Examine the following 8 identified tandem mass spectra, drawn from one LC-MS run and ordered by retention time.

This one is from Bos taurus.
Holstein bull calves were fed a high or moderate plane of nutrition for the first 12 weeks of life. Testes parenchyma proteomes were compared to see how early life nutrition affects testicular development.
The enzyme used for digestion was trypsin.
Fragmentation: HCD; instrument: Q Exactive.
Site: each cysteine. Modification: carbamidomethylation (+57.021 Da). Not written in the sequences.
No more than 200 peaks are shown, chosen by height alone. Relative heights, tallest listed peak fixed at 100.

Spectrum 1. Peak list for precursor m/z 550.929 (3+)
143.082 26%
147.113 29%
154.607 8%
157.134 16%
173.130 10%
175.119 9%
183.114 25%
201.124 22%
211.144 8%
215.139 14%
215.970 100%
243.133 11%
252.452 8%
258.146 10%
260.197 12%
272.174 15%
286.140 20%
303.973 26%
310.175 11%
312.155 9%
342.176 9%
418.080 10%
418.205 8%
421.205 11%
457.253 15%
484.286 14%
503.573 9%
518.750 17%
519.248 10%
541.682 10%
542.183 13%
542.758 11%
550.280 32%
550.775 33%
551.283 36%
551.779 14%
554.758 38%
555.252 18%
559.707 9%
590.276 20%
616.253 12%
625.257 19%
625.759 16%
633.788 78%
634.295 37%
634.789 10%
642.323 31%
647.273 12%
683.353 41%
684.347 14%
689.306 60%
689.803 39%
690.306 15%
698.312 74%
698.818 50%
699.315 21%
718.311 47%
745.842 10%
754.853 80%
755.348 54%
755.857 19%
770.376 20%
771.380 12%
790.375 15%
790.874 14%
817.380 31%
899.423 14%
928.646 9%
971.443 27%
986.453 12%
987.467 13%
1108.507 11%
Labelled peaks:
b2 143.082
y1 147.113
internal IE-CO 215.139
internal IE 243.133
y2 260.197
y4 484.286
y13+++ 503.573
y9++ 554.758
y10++ 590.276
y11++ 633.788
y11++ M+1 634.295
y12-H2O++ 689.306
y12-H2O++ M+1 689.803
y12-H2O++ M+2 690.306
y12++ 698.312
y12++ M+1 698.818
y12++ M+2 699.315
y13-H2O++ 745.842
y13++ 754.853
y13++ M+1 755.348
y14++ 790.375
y14++ M+1 790.874
y8 971.443
y9 1108.507
Sequence: AAIESAHDDQESHIK
Conf.: very high, 99%
Next best: none found
Theoretical neutral mass: 1649.7645 Da; Protein: Zinc finger protein 532 (ZNF532, A0A3Q1LTH4)
Further peaks fit a co-eluting peptide: ISESPEPGQR [z=2] - y1 175.119, b2 201.124, y4 457.253, y6 683.353, y7 770.376, y8 899.423, y9 986.453

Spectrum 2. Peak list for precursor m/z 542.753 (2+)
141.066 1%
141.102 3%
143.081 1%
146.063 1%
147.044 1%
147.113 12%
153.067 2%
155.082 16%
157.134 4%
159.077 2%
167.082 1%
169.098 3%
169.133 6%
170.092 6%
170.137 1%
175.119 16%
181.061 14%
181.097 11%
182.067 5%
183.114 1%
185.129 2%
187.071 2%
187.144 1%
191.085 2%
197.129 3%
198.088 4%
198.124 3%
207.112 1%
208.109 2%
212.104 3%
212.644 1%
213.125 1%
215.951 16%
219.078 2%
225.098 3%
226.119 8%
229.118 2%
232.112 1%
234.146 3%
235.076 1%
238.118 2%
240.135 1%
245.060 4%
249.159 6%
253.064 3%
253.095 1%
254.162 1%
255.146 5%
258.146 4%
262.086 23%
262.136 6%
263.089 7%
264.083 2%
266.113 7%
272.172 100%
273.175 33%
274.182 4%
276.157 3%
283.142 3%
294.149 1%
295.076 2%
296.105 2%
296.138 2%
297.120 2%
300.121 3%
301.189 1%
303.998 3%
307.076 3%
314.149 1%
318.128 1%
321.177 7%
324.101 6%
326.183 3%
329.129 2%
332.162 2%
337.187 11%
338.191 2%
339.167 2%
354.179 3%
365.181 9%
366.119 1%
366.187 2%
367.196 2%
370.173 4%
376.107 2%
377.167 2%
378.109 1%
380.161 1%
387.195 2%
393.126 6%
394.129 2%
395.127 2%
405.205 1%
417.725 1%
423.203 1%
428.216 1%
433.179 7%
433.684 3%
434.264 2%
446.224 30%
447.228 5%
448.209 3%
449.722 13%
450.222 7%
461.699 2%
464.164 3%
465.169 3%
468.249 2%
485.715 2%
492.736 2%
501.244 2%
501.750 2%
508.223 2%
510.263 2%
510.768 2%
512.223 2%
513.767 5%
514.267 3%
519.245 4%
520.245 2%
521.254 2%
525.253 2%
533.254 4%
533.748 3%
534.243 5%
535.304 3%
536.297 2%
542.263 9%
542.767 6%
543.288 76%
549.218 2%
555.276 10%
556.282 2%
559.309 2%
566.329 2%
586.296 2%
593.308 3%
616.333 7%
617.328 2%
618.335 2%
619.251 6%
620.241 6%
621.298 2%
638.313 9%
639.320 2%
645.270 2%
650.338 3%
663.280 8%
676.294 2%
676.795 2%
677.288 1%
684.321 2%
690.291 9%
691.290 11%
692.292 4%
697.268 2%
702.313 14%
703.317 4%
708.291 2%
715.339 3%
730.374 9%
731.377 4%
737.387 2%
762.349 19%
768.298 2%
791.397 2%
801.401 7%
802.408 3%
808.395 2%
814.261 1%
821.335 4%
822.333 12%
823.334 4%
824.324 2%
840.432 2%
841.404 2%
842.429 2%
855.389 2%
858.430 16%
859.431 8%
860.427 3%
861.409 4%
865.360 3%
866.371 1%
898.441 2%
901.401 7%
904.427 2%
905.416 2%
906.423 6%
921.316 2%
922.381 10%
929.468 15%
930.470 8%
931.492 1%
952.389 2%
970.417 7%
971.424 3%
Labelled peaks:
y1 147.113
a2 159.077
b2 187.071
b3-H2O 266.113
b4-H2O 365.181
b4-H2O M+1 366.187
y3 367.196
y8++ 449.722
y8++ M+1 450.222
y4 468.249
b5-H2O 512.223
precursor-H2O++ 533.748
precursor-NH3++ 534.243
y5 555.276
y5 M+1 556.282
y6-CH4SO 638.313
y6-CH4SO M+1 639.320
y6 702.313
y6 M+1 703.317
y8 898.441
Sequence: EGPVM(+15.99)STGYK
Conf.: high, 90%
Next best: none found
Theoretical neutral mass: 1083.4907 Da; Protein: Polynucleotide 5'-hydroxyl-kinase NOL9 (NOL9, E1BPN0)

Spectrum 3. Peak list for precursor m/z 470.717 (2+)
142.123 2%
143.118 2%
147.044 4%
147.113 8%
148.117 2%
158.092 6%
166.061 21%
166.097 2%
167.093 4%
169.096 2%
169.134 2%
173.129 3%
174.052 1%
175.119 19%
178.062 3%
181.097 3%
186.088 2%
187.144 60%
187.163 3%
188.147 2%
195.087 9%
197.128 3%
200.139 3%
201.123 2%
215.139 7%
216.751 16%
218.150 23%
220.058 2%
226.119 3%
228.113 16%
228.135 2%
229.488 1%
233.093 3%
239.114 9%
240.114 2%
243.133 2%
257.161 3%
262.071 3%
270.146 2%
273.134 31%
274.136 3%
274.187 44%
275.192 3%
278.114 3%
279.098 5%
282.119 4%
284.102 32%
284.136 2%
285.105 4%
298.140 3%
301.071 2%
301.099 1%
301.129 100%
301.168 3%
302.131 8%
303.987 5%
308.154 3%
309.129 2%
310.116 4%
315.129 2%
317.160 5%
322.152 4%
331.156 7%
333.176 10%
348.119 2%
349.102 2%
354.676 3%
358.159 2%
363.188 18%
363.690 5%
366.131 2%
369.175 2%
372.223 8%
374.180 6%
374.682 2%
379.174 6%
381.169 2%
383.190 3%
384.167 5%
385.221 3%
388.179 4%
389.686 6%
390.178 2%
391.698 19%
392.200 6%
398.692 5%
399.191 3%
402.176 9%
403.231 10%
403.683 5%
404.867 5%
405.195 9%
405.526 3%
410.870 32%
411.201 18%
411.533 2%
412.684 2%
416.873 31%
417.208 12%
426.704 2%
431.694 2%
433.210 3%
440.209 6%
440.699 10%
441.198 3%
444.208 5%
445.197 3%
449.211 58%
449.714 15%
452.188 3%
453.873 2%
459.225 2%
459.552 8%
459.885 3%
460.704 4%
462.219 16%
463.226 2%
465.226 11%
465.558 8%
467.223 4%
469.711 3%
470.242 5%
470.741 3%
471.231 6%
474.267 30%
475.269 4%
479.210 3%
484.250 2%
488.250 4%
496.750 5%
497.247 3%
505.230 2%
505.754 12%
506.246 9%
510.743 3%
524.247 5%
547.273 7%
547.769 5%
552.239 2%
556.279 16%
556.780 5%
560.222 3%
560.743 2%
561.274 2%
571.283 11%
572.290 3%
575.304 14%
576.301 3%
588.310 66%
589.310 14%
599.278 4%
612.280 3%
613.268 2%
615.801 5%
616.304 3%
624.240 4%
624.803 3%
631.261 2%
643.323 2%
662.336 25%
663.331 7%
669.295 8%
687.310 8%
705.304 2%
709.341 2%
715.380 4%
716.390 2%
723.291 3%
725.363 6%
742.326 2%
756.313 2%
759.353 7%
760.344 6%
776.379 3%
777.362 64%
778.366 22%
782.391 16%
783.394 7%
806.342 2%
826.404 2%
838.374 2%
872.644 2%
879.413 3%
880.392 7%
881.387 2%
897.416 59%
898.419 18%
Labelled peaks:
y1 147.113
y1 M+1 148.117
a2 173.129
y2-H2O 200.139
b2 201.123
y2 218.150
b3-H2O 298.140
y3 333.176
y4-H2O 444.208
y4-NH3 445.197
y4 462.219
y4 M+1 463.226
b4 479.210
Sequence: SLDYEDAK
Conf.: high, 90%
Next best: none found
Theoretical neutral mass: 939.4185 Da; Protein: PCDHGA2 protein (PCDHGA2, A5D7Q6)

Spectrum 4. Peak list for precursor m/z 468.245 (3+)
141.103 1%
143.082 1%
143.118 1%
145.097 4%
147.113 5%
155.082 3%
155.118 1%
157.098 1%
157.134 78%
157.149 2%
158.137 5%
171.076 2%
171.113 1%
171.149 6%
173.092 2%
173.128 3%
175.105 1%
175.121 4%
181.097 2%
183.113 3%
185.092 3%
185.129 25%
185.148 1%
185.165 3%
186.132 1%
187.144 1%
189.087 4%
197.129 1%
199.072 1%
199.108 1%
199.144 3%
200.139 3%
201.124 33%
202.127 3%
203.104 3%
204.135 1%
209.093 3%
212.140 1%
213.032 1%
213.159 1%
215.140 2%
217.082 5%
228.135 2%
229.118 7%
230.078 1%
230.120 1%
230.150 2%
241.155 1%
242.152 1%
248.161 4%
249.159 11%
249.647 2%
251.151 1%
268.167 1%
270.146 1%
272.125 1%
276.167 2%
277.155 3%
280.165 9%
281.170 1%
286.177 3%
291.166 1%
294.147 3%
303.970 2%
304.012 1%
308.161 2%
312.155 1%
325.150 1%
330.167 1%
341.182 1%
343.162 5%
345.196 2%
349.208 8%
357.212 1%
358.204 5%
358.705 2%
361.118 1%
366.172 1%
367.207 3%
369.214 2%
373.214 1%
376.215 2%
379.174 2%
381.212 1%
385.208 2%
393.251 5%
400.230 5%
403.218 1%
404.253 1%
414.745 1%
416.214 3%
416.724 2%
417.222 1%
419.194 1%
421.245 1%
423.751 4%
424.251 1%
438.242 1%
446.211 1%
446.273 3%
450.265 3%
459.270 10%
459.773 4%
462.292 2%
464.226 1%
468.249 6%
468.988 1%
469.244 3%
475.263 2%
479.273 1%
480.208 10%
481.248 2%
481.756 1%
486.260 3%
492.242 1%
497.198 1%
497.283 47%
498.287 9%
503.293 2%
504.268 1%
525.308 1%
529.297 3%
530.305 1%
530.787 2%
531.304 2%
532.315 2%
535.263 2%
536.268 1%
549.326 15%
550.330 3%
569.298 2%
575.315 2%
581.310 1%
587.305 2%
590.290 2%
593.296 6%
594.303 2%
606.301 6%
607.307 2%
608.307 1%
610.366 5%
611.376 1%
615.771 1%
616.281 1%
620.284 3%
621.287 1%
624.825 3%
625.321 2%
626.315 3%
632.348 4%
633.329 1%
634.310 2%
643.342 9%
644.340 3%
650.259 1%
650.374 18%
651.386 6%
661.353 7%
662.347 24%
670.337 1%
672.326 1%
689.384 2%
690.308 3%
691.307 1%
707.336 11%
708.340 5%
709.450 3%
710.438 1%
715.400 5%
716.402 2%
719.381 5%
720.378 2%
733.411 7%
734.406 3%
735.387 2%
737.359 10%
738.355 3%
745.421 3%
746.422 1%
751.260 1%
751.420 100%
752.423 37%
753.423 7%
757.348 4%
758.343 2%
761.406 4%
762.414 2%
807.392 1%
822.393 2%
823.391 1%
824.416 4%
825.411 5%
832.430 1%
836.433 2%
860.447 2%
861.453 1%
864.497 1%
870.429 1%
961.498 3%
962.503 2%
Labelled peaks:
b2 155.082
y1 175.121
y5-NH3++ 308.161
b4-H2O 325.150
b4 343.162
y6++ 373.214
precursor+++ 468.249
y8++ 481.248
y4 503.293
y9++ 530.787
y10++ 581.310
b12-NH3++ 606.301
y11++ 624.825
y6 745.421
y6 M+1 746.422
y7 860.447
y7 M+1 861.453
y8 961.498
y8 M+1 962.503
Sequence: GPSTVTDLEEAKR
Conf.: high, 90%
Next best: none found
Theoretical neutral mass: 1401.7100 Da; Protein: AP-2 complex subunit alpha-2 (AP2A2, Q0VCK5)
Further peaks fit a co-eluting peptide: VVFDTAQR [z=2] - b2 199.144, y4 475.263, y5 590.290, b6 633.329, y6 737.359, y7 836.433

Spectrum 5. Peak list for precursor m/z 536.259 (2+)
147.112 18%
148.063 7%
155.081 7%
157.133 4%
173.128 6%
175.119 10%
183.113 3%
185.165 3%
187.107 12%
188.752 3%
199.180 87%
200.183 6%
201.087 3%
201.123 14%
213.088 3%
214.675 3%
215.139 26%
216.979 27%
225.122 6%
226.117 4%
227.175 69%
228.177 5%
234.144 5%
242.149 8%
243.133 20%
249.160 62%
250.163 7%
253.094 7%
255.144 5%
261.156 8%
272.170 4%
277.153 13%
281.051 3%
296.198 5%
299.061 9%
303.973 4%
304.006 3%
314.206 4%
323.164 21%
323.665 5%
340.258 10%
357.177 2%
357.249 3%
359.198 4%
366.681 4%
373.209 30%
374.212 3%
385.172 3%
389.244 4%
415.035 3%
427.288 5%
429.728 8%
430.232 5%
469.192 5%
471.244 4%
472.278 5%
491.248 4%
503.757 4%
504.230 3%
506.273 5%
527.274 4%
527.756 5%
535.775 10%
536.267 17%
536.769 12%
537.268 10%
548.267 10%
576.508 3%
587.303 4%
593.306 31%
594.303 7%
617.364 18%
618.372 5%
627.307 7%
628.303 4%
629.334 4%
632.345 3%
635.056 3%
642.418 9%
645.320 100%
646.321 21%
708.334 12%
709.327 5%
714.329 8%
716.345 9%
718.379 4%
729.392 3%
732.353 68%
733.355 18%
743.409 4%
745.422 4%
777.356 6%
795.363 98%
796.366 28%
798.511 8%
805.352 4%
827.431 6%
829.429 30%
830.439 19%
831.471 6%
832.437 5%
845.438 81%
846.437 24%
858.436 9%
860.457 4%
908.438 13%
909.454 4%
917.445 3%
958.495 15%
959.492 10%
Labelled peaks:
y1 175.119
a2 249.160
a2 M+1 250.163
y2-NH3 255.144
y2 272.170
b2 277.153
y3 359.198
y4 506.273
y5 593.306
y6 708.334
y7-H2O 777.356
y7 795.363
y7 M+1 796.366
y8 908.438
Sequence: YLSDSFSPR
Conf.: very high, 99%
Next best: none found
Theoretical neutral mass: 1070.5033 Da; Protein: Conserved oligomeric Golgi complex subunit 7 (COG7, A2VDR8)

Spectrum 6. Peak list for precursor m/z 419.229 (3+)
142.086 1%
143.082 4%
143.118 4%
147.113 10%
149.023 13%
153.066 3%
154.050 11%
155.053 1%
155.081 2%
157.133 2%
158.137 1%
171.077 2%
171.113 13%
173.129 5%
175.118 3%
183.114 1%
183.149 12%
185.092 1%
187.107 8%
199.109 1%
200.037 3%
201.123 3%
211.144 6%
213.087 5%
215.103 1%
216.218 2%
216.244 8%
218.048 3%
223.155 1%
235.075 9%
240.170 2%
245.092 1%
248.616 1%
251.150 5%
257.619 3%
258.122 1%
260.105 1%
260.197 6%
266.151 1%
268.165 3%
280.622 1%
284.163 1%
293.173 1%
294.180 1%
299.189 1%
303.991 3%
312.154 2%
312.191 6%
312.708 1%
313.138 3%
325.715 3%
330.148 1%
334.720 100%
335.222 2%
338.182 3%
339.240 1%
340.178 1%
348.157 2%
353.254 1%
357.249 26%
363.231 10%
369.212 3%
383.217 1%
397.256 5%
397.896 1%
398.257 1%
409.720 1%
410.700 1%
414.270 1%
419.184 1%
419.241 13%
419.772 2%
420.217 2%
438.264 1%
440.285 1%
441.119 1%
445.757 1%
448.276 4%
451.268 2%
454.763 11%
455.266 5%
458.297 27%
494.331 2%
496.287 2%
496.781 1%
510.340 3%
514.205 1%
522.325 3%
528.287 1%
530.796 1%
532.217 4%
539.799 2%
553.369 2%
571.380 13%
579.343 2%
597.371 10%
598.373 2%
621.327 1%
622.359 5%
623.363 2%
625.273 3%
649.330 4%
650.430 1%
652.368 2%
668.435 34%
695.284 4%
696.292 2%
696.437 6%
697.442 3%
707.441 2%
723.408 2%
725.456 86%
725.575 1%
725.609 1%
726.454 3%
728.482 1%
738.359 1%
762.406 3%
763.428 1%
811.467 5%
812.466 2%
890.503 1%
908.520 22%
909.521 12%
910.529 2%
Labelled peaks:
y1 147.113
a2 173.129
b2-H2O 183.114
b2 201.123
y2 260.197
b3-CH4SO 284.163
y5++ 299.189
b3-H2O 330.148
b3 348.157
y3 397.256
precursor-CH4SO+++ 397.896
y3 M+1 398.257
y8-H2O++ 445.757
y8++ 454.763
y8++ M+1 455.266
y4 510.340
y5 597.371
y5 M+1 598.373
y6 696.437
y6 M+1 697.442
y7 811.467
y7 M+1 812.466
y8-H2O 890.503
y8 908.520
y8 M+1 909.521
y8 M+2 910.529
Sequence: ISM(+15.99)PDVSLHLK
Conf.: very high, 99%
Next best: none found
Theoretical neutral mass: 1254.6642 Da; Protein: AHNAK nucleoprotein (AHNAK, A0A3Q1NE82)
Further peaks fit a co-eluting peptide: IGPITPLK [z=2] - b2 171.113, b3 268.165, y3 357.249, y4 458.297, y5 571.380, y6 668.435, y7 725.456

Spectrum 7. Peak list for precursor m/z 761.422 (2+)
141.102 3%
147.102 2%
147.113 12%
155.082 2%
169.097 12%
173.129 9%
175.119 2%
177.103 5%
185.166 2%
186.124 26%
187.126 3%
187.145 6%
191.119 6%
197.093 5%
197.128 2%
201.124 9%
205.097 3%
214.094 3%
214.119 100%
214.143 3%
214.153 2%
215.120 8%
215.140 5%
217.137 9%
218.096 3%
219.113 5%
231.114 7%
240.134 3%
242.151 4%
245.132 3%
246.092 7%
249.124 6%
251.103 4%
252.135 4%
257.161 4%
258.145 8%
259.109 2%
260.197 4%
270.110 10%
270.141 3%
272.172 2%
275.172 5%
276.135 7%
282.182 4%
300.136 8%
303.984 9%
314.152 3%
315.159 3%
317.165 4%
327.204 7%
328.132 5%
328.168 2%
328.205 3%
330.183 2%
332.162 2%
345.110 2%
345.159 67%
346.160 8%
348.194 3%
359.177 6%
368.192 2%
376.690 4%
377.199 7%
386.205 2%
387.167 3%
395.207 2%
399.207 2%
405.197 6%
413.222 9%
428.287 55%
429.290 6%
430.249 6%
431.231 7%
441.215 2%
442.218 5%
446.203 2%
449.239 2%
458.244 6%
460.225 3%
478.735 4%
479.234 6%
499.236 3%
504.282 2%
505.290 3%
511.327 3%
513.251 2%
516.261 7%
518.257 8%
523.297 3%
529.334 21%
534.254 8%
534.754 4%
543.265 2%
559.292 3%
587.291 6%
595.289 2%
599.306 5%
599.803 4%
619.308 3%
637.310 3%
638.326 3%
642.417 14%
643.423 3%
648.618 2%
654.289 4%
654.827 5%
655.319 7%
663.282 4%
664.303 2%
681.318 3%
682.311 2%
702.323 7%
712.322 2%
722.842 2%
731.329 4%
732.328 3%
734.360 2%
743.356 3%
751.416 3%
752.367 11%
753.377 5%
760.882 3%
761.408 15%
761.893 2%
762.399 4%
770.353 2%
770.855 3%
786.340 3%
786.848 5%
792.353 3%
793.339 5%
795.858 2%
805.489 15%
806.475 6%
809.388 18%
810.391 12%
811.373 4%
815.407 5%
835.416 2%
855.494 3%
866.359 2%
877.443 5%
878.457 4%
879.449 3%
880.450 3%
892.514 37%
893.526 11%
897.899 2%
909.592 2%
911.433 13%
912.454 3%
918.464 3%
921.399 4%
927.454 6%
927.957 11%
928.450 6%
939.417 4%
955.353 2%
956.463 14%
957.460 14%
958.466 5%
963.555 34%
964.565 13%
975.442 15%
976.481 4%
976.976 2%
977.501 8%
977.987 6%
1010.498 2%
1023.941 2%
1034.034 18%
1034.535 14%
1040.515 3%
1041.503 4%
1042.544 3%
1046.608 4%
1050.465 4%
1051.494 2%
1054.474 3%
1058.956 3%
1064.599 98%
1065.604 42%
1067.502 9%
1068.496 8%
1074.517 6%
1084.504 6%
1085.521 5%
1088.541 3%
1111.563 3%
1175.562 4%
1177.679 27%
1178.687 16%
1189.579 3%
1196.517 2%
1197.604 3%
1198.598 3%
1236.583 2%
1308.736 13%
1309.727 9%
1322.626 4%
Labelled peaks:
internal PA-CO 141.102
y1 147.113
internal PA 169.097
a2 186.124
a2 M+1 187.126
internal IT-CO 187.145
b2-NH3 197.093
internal IT-H2O 197.128
b2 214.119
b2 M+1 215.120
internal IT 215.140
internal MI-CO 217.137
internal NM-CO 218.096
internal MI 245.132
internal NM 246.092
internal SY 251.103
y2 260.197
internal PAL 282.182
a3 317.165
b3-NH3 328.132
b3 345.159
b3 M+1 346.160
internal NMI 359.177
y4 428.287
y4 M+1 429.290
a4 430.249
b4-NH3 441.215
b4 458.244
internal NMIT 460.225
y5-H2O 511.327
y5 529.334
b5 559.292
y6 642.417
y6 M+1 643.423
y7 805.489
y8 892.514
y9 963.555
y9 M+1 964.565
b9-NH3 976.481
y10 1064.599
y10 M+1 1065.604
y11 1177.679
y11 M+1 1178.687
y12 1308.736
Sequence: VNMITASYITPALK
Conf.: very high, 99%
Next best: none found
Theoretical neutral mass: 1520.8273 Da; Protein: Alpha-aminoadipic semialdehyde synthase, mitochondrial (AASS, A8E657)

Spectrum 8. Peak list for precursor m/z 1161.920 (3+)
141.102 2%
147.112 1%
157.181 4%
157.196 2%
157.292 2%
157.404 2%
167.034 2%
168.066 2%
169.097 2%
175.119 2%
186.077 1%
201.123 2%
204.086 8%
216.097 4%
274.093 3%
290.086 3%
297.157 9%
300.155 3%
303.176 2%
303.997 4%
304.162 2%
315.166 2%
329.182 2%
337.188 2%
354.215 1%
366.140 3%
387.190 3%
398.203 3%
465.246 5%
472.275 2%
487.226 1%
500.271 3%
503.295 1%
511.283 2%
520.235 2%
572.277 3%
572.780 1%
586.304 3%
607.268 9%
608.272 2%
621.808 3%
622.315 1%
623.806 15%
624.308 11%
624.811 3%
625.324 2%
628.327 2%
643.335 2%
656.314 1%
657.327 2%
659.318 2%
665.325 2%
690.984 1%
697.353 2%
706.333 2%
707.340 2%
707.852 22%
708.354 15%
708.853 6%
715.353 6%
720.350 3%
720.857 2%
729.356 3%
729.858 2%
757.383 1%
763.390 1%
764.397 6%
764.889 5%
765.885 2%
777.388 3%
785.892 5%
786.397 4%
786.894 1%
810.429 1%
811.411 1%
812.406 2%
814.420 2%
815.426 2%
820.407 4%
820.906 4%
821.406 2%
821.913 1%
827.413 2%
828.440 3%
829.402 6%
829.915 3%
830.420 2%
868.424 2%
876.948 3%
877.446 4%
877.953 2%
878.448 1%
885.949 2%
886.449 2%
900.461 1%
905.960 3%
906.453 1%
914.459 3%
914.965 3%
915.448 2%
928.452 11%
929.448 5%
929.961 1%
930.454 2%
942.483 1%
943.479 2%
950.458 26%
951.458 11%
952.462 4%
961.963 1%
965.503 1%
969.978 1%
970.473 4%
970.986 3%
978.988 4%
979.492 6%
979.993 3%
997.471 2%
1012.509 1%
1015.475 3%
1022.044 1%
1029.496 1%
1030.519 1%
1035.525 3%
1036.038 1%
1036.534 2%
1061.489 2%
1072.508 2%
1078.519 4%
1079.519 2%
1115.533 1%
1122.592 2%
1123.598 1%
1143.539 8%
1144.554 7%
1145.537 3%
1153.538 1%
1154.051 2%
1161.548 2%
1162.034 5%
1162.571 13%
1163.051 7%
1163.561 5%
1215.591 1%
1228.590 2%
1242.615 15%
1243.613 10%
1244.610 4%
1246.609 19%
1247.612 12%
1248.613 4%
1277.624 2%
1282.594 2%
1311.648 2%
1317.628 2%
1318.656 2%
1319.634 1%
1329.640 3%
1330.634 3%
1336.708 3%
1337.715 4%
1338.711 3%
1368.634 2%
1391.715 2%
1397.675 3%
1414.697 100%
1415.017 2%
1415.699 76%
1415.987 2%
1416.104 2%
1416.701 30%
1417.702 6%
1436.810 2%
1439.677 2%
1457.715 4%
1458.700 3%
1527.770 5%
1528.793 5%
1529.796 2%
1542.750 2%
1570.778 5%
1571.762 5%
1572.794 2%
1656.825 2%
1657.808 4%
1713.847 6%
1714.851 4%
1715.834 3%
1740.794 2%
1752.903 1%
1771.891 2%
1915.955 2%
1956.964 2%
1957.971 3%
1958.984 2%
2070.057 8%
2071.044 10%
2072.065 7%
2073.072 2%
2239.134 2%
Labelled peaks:
internal PA-CO 141.102
internal PA 169.097
y1 175.119
internal LS 201.123
internal SQ 216.097
internal PAQ 297.157
internal LGE 300.155
y2 304.162
internal VSQ 315.166
internal SQL 329.182
internal PAPA 337.188
internal VHVE 465.246
b4 487.226
y4 520.235
b11++ 572.277
b11++ M+1 572.780
b5 586.304
y5 607.268
y5 M+1 608.272
b12++ 621.808
b12++ M+1 622.315
y11++ 623.806
y11++ M+1 624.308
y11++ M+2 624.811
b13-H2O++ 656.314
y12++ 659.318
b13++ 665.325
y6 706.333
y13++ 707.852
y13++ M+1 708.354
y13++ M+2 708.853
b6 715.353
b14-H2O++ 720.350
b14-H2O++ M+1 720.857
b14++ 729.356
b14++ M+1 729.858
y14++ 764.397
b15-NH3++ 777.388
b15++ 785.892
b15++ M+1 786.397
b15++ M+2 786.894
b16-H2O++ 820.407
b16-H2O++ M+1 820.906
b16-H2O++ M+2 821.406
b16-H2O++ M+3 821.913
b16++ 829.402
b17-H2O++ 876.948
b17-NH3++ 877.446
b17-NH3++ M+1 877.953
b17-NH3++ M+2 878.448
b17++ 885.949
b17++ M+1 886.449
a8 900.461
b18-NH3++ 905.960
b18++ 914.459
b18++ M+1 914.965
b8 928.452
b8 M+1 929.448
b8 M+2 930.454
y8 950.458
y8 M+1 951.458
y8 M+2 952.462
b19-H2O++ 969.978
b19-NH3++ 970.473
b19++ 978.988
b19++ M+1 979.492
b19++ M+2 979.993
b9-H2O 997.471
b9 1015.475
b20++ 1035.525
y9-NH3 1061.489
b10 1072.508
y9 1078.519
y9 M+1 1079.519
b11 1143.539
y11-H2O 1228.590
b12 1242.615
b12 M+1 1243.613
b12 M+2 1244.610
y11 1246.609
y11 M+1 1247.612
y11 M+2 1248.613
b13-H2O 1311.648
y12 1317.628
b13 1329.640
b13 M+1 1330.634
y13-NH3 1397.675
y13 1414.697
y13 M+1 1415.699
y13 M+2 1416.701
y13 M+3 1417.702
b14-H2O 1439.677
b14 1457.715
y14 1527.770
b15 1570.778
y15 1656.825
b16 1657.808
y16 1713.847
y16 M+1 1714.851
b17-H2O 1752.903
b19 1956.964
b19 M+1 1957.971
b19 M+2 1958.984
b20 2070.057
b20 M+1 2071.044
Sequence: SYVHVENVSGAVSQLSLGEIPAPAQPFVSSEER
Conf.: very high, 99%
Next best: none found
Theoretical neutral mass: 3482.7318 Da; Protein: glycogenin glucosyltransferase (GYG1, A0A3Q1M6X0)